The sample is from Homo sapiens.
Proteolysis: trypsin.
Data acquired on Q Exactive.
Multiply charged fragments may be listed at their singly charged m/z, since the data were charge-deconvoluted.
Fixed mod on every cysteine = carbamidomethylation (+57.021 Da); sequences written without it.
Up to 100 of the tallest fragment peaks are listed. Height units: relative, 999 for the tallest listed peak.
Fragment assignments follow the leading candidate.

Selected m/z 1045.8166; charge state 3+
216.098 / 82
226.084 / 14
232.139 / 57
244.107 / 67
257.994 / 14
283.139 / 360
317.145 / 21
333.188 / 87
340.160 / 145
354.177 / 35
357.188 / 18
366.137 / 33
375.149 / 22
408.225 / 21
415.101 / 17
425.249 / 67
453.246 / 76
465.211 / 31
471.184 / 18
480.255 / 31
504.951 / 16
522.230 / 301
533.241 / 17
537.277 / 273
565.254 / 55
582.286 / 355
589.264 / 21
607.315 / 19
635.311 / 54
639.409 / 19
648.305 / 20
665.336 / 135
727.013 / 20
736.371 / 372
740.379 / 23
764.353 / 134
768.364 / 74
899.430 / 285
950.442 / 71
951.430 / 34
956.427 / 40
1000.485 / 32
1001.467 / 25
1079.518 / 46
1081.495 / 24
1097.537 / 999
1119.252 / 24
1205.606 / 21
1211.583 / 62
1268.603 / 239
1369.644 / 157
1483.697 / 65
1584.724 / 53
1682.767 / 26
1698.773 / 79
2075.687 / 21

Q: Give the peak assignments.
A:
ion	m/z
y2	232.139
y3	333.188
y4	480.255
y5	537.277
y6	665.336
y7	736.371
y8	899.430
y9	1000.485
y10	1097.537
y11	1211.583
y12	1268.603
y13	1369.644
y14	1483.697
y15	1584.724
y16	1698.773
b5	465.211
b6	522.230
b7	635.311
b8	764.353
b9	950.442
b10	1081.495
y6-NH3	648.305
y10-H2O	1079.518
a7	607.315
internal NT	216.098
internal GW	244.107
internal PGQ	283.139
internal TNT	317.145
internal PGQG	340.160
internal APGQ	354.177
internal WMG	375.149
internal PGQGL	453.246
internal PGQGLE	582.286

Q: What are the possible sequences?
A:
  (pyro)-QAPGQGLEWMGWINTNTGNPTYAQGFTGR | 99%

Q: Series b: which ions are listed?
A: b5, b6, b7, b8, b9 and b10.

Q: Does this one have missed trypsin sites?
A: Missed sites: 0.

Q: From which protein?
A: Immunoglobulin heavy variable 7-4-1 (IGHV7-4-1, A0A0J9YVY3), residues 58 to 86.